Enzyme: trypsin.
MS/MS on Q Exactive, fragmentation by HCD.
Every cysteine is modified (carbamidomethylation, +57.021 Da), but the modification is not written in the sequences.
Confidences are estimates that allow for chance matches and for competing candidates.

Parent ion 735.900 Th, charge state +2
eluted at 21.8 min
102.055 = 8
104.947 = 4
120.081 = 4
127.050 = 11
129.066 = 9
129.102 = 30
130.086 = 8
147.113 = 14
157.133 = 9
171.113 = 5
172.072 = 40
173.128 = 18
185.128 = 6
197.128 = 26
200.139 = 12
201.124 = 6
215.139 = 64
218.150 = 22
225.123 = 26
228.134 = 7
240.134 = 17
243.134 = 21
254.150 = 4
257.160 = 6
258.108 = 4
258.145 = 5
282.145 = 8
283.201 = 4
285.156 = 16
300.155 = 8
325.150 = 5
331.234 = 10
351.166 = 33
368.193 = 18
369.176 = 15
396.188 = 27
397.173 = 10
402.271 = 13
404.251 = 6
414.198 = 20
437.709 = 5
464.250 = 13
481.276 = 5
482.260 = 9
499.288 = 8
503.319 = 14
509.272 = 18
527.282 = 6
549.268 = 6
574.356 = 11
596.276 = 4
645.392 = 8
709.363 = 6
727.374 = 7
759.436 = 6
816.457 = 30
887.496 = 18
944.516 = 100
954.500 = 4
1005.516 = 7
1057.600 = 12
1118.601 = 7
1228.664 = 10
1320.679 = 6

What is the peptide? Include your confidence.
EIGNIGAGNAATALAK
Probability: 0.99

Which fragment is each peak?
y1	147.113
y2	218.150
y3	331.234
y4	402.271
y5	503.319
y6	574.356
y7	645.392
y8	759.436
y9	816.457
y10	887.496
y11	944.516
y12	1057.600
y14	1228.664
b2	243.134
b3	300.155
b4	414.198
b5	527.282
y1-H2O	129.102
y1-NH3	130.086
y2-H2O	200.139
y2-NH3	201.124
y11-NH3++	464.250
b2-H2O	225.123
b3-H2O	282.145
b4-H2O	396.188
b4-NH3	397.173
b5-H2O	509.272
a1	102.055
a2	215.139
a5	499.288
int. GA	129.066
int. AL-CO	157.133
int. IG	171.113
int. GN	172.072
int. AL	185.128
int. NI	228.134
int. IGN	285.156

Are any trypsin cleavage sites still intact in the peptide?
Zero.

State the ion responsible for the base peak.
Ion: y11. m/z: 944.516. Corresponds to the last 11 residues (GAGNAATALAK), charge 1+.

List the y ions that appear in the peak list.
y1, y2, y3, y4, y5, y6, y7, y8, y9, y10, y11, y12 and y14.

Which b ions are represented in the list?
b2, b3, b4 and b5.